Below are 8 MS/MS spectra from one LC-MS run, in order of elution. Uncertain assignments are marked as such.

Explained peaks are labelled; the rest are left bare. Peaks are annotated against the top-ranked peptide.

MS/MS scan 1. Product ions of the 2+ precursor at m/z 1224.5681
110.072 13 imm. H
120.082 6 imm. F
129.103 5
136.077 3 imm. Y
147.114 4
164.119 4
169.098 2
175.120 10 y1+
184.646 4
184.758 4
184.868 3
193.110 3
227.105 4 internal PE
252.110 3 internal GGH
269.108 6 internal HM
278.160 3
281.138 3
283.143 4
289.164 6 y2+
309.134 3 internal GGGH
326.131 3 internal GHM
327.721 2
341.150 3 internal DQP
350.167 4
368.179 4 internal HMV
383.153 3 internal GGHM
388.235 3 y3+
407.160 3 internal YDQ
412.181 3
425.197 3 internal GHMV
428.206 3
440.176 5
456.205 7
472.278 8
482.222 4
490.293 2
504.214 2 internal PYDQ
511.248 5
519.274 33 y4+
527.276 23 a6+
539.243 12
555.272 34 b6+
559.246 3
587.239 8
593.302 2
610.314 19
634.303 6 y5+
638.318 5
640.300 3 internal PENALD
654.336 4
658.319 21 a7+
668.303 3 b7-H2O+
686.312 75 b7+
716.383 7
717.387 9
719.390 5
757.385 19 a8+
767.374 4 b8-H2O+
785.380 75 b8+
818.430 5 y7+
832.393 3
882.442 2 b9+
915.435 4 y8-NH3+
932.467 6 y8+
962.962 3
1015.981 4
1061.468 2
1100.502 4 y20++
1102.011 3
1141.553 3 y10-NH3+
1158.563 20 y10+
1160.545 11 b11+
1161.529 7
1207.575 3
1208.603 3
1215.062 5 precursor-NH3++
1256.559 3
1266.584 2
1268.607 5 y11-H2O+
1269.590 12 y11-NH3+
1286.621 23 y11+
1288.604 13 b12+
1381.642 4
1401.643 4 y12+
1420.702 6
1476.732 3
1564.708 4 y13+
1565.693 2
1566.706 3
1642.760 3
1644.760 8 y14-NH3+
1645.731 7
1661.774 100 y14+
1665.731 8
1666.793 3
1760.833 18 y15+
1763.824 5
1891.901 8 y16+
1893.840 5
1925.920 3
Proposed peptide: VFGGGHMVPYDQPENALDMVNR selected as M+2
Estimated probability: 0.90
Lower-ranked matches: nothing close
Molecular formula: C106H160N30O33S2
Theoretical neutral mass: 2445.1205 Da
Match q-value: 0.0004

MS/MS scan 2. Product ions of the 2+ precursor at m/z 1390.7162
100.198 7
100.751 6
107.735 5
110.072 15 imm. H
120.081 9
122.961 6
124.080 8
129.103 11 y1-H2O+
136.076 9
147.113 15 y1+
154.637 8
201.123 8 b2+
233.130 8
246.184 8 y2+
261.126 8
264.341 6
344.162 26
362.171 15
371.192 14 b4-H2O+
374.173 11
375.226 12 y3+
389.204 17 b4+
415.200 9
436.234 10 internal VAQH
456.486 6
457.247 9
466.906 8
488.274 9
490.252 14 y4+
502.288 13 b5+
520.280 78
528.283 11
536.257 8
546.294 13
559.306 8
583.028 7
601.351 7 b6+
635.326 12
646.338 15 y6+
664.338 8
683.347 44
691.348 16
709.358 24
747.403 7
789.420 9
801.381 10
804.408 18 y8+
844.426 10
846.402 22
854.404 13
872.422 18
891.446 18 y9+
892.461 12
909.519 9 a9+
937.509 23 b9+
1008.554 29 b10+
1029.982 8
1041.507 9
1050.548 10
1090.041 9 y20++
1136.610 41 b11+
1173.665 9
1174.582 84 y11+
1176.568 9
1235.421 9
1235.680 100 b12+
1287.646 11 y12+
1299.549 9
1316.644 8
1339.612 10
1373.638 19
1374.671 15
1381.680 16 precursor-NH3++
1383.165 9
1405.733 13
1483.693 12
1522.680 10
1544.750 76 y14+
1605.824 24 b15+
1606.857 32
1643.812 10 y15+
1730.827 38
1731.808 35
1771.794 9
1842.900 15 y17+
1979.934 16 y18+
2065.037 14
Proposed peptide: ISSTIVAQHAQVPC(+57.02)IPWSGTGVDEVK selected as M+1
Estimated probability: 0.99
Lower-ranked matches: nothing close
Molecular formula: C122H195N33O39S
Theoretical neutral mass: 2778.4011 Da
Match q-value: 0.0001

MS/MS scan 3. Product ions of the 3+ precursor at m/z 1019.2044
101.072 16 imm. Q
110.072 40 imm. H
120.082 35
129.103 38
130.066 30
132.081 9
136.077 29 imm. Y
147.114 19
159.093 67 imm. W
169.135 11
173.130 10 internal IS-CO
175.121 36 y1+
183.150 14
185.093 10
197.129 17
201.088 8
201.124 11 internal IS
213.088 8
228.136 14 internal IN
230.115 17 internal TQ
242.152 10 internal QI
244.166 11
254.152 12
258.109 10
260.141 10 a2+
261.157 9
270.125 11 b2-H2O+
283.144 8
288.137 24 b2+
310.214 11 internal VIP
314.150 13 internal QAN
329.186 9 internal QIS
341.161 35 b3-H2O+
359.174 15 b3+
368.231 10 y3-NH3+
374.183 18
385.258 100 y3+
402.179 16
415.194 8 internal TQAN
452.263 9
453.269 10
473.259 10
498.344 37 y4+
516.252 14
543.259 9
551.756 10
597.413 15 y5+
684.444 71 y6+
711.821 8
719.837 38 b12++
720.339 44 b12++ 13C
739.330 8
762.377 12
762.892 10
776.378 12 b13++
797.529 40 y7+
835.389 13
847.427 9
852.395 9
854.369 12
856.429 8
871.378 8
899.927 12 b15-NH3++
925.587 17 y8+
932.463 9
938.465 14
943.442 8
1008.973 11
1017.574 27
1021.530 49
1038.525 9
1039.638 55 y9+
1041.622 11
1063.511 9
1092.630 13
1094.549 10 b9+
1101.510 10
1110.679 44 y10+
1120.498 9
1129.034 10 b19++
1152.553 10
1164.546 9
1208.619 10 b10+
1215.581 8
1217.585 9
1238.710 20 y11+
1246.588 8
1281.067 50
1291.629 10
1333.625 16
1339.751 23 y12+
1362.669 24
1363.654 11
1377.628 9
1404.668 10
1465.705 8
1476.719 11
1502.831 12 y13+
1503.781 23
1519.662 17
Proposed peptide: WTAIDKEHINDDIYTQANQISVIPLR selected as M+2
Estimated probability: 0.99
Lower-ranked matches: nothing close
Molecular formula: C136H213N37O43
Theoretical neutral mass: 3052.5618 Da
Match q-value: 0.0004

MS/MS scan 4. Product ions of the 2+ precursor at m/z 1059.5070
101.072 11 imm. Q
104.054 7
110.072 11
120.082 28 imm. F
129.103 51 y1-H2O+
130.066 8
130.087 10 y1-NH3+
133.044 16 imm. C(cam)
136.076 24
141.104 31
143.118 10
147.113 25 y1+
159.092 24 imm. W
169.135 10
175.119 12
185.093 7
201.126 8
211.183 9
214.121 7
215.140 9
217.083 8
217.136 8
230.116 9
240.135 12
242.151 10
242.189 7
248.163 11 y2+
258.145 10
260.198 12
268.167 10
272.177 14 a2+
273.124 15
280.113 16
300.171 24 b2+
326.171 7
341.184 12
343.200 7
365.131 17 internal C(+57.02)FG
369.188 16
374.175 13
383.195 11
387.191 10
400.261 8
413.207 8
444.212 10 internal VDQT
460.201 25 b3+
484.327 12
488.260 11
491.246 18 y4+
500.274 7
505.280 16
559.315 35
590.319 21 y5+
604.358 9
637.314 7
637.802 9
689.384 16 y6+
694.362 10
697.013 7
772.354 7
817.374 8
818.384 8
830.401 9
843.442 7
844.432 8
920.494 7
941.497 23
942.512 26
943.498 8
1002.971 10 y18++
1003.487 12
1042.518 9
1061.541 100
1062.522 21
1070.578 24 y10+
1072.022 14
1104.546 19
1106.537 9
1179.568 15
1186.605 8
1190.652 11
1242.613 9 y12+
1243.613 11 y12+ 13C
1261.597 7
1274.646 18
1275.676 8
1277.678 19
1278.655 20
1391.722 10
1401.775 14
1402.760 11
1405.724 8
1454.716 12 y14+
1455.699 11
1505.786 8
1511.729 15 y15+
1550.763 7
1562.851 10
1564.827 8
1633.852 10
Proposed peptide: IWC(+57.02)FGPDGN(+0.98)GPNLVVDQTK
Estimated probability: 0.95
Lower-ranked matches: nothing close
Molecular formula: C94H140N24O30S
Theoretical neutral mass: 2116.9888 Da
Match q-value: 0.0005

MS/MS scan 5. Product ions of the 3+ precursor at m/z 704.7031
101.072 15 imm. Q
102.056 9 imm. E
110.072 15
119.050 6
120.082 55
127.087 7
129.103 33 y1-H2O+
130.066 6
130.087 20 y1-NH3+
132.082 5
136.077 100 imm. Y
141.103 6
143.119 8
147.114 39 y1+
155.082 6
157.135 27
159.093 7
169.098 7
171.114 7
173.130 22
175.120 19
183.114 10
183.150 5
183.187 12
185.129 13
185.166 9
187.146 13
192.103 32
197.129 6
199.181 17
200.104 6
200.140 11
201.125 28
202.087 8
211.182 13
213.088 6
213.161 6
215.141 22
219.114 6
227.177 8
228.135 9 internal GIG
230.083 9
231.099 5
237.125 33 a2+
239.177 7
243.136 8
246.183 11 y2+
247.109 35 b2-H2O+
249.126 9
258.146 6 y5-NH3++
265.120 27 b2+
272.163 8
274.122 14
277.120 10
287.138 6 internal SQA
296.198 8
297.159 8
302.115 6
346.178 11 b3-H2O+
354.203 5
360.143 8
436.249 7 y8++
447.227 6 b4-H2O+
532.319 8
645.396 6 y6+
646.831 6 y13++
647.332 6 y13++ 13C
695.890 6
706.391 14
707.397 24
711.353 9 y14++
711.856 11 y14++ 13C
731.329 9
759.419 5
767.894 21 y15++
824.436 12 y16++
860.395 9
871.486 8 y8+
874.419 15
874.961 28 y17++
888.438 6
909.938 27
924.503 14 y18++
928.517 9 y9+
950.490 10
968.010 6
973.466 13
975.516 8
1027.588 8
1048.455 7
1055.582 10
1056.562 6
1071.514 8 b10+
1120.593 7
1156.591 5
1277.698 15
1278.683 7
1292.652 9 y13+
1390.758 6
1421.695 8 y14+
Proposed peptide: YTVTLIEGDGIGPEISQAVK and a sodium ion in place of a proton (+21.982 Da), position not fixed by the fragments
Estimated probability: 0.90
Lower-ranked matches: nothing close

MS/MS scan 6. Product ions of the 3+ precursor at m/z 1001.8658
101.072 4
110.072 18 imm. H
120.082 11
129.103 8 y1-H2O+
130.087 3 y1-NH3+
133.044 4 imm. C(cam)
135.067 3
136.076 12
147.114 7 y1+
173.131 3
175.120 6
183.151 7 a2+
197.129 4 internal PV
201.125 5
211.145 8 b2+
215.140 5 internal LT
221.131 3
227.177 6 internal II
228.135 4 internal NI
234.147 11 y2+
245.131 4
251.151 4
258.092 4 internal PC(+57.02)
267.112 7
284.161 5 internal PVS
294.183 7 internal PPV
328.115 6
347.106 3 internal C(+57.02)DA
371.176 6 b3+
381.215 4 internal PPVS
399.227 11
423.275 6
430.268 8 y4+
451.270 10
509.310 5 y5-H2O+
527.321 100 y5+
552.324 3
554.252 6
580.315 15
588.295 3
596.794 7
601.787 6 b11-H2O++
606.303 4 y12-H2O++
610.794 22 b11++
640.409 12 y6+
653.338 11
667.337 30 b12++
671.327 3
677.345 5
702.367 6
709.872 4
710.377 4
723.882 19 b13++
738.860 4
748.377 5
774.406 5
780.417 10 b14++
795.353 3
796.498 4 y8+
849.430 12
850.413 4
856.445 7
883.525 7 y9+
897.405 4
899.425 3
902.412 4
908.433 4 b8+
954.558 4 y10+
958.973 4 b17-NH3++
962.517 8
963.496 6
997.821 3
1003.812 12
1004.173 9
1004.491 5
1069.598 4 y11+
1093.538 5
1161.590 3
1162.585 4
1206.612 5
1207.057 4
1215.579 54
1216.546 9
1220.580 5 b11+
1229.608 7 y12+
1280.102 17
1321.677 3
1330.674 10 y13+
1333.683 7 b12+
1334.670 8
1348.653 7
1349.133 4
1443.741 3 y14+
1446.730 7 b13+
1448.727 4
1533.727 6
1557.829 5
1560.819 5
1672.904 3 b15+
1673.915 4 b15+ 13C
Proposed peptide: IPC(+57.02)LADTHPTNIILLTC(+57.02)DASGVLPPVSK selected as M+1
Estimated probability: 0.99
Lower-ranked matches: nothing close
Molecular formula: C132H220N34O41S2
Theoretical neutral mass: 3001.5617 Da
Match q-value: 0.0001

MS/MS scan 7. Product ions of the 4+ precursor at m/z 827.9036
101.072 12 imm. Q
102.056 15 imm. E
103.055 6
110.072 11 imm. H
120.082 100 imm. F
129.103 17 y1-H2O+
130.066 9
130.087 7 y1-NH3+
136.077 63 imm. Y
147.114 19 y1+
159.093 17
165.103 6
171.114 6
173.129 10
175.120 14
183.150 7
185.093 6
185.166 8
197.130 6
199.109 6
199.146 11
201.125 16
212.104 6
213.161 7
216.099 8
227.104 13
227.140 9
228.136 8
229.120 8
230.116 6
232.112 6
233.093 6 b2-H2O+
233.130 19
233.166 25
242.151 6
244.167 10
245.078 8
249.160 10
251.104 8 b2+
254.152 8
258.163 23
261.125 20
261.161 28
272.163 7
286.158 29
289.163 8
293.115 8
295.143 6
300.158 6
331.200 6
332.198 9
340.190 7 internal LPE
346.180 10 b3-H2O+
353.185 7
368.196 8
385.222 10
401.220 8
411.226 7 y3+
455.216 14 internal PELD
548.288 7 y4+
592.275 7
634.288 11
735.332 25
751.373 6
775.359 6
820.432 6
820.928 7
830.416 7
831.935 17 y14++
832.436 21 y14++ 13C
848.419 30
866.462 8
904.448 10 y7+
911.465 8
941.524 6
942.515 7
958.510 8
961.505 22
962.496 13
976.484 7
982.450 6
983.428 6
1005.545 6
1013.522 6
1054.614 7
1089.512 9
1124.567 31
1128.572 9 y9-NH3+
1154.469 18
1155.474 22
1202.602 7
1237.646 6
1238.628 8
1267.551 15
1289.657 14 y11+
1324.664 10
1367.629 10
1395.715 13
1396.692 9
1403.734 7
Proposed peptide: YSLPELDYEFSATEPYISGQINEIHYTK selected as M+1
Estimated probability: 0.90
Lower-ranked matches: nothing close
Molecular formula: C152H219N33O50
Theoretical neutral mass: 3306.5609 Da
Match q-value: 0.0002

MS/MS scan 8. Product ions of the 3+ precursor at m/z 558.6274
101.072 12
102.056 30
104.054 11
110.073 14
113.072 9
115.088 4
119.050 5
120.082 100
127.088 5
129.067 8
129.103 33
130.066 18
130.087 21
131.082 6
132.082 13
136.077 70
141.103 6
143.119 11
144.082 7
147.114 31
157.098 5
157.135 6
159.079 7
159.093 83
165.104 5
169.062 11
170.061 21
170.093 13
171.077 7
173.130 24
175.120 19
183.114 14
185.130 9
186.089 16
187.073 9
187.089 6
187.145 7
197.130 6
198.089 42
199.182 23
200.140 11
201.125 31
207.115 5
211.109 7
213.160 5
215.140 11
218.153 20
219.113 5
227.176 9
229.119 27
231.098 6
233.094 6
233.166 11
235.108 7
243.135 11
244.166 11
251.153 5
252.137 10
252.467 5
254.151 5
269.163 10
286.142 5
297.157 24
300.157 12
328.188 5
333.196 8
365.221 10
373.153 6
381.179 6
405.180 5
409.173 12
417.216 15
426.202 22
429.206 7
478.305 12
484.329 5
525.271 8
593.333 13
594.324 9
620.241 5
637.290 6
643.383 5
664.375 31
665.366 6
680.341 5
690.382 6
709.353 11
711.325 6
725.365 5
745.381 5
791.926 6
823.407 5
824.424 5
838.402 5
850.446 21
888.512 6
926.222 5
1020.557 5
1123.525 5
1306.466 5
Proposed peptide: unknown

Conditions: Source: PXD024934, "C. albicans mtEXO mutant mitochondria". Sample origin: Candida albicans. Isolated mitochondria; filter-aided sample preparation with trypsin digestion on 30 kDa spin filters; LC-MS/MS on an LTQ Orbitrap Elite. Recorded for this sample: material: isolated mitochondria; extract: FASP trypsin digest. The proteins were cleaved with trypsin. Measured on LTQ Orbitrap Elite (HCD).